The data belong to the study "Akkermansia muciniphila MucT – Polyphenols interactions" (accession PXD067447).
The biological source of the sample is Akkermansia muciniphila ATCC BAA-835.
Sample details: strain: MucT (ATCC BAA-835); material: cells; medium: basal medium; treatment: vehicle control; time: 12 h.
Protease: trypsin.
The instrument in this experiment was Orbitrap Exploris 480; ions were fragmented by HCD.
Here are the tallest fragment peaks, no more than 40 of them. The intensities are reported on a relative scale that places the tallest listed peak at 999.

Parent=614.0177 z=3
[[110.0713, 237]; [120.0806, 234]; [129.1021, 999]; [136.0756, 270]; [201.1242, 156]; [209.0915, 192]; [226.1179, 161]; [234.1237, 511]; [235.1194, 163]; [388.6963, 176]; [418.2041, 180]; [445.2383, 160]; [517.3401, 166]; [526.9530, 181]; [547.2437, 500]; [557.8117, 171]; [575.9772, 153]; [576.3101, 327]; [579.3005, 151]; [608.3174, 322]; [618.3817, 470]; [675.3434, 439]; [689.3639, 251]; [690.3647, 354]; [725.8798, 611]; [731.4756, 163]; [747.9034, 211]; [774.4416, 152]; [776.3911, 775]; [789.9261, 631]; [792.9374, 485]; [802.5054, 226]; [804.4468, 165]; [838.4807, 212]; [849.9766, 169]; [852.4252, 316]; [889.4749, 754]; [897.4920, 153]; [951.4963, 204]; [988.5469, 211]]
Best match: AALGQLNFKHDFIPIR [0.60]; else none of these [0.40]
Precursor neutral mass: 1839.031 Da
Matched peaks:
792.9374	y13²⁺
110.0713	imm H
120.0806	imm F
897.4920	y7
Apparently also in the isolation window: NFKAEVYVLTKEEGGR (3+, m/z 613.99): y4 418.2041, y5 547.2437, y6 675.3434, b6 689.3639, y7 776.3911, b7 852.4252, y8 889.4749, b8 951.4963, y9 988.5469